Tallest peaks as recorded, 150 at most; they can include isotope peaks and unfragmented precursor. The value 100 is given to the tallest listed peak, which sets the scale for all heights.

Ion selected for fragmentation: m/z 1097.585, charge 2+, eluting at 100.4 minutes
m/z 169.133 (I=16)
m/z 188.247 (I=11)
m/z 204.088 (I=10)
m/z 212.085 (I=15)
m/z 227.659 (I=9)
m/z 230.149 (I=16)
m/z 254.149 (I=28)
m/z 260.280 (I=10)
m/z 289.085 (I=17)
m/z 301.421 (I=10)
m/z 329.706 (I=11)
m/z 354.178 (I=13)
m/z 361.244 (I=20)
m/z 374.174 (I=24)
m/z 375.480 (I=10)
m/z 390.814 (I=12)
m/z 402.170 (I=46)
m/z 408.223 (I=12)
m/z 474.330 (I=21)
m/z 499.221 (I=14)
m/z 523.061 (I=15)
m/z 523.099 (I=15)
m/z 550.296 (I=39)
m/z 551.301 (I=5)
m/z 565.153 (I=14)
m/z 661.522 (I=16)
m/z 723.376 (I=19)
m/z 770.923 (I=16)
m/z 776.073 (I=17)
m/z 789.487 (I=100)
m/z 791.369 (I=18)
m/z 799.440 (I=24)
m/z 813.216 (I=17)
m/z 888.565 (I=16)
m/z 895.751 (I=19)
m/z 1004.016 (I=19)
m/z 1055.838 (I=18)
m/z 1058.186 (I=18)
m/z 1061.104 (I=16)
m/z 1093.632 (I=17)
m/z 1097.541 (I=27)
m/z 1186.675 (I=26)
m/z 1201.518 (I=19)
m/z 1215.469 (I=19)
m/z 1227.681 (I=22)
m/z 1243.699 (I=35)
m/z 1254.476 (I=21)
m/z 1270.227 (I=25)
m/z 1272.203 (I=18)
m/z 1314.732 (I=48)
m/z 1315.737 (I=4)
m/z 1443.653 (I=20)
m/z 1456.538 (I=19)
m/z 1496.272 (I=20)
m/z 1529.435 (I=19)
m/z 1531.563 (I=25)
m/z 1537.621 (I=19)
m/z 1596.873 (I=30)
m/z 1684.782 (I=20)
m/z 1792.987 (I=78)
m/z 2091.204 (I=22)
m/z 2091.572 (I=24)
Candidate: [Acetyl]-MDLPVGPGAAGPSNVPAFLTKL
Match confidence: confident
Mods: acetylation on the N-terminus
Elemental formula: C100H160N24O29S
Bond coverage: 11 of 21
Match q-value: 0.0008
Protein: Heat shock factor protein 1 (HSF1, Q00613)
Residues: 1-22
Neutral mass: 2193.155 Da
Fragment matches: y(3) at 361.244 | y(4) at 474.330 | y(7) at 789.487 | y(8) at 888.565 | y(11) at 1186.675 | y(12) at 1243.699 | y(13) at 1314.732 | y(17) at 1596.873 | y(19) at 1792.987 | b(2) at 289.085 | b(3) at 402.170 | b(4) at 499.221 | b(8)-H2O at 791.369 | a(3) at 374.174 | int(PVG) at 254.149 | int(PGAAG) at 354.178 | int(PVGPG) at 408.223 | y(13) iso1 at 1315.737

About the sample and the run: The sample was prepared from Homo sapiens. The study profiles MHC class I-presented peptides of human induced pluripotent stem cells to find pluripotency-associated peptides that could serve as shared tumor-specific antigens. Three iPSC lines were analysed either untreated or after interferon gamma treatment to raise MHC-I levels, each in two technical injections. The peptides were not produced by a protease digestion step. MS instrument: Q Exactive HF.